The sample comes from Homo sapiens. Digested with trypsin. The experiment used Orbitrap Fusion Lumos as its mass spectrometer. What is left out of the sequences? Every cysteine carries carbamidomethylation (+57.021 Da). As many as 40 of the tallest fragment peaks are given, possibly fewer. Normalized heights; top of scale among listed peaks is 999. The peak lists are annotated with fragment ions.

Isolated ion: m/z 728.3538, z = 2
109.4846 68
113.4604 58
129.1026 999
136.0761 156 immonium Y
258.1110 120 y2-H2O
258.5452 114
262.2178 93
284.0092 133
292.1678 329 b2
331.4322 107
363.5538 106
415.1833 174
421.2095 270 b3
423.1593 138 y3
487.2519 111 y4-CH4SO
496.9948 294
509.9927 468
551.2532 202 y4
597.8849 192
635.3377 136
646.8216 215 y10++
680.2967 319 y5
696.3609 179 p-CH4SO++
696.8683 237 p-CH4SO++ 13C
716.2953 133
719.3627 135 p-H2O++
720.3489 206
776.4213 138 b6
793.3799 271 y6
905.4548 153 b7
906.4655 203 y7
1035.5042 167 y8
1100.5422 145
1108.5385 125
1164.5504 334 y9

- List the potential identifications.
  1. YKEELIEKM[Oxidation]QE (prob. 99%)

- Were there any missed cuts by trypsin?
  2 skipped, after K2 and K8.

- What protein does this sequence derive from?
  Ribosomal protein uL24-like (RPL26L1, Q9UNX3), residues 135 to 145.

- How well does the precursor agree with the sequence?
  The theoretical m/z is 728.3554, which gives an error of -2.2 ppm.

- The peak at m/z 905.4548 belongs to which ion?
  Identity of m/z 905.4548: b7 - the first 7 residues (YKEELIE), charge 1+.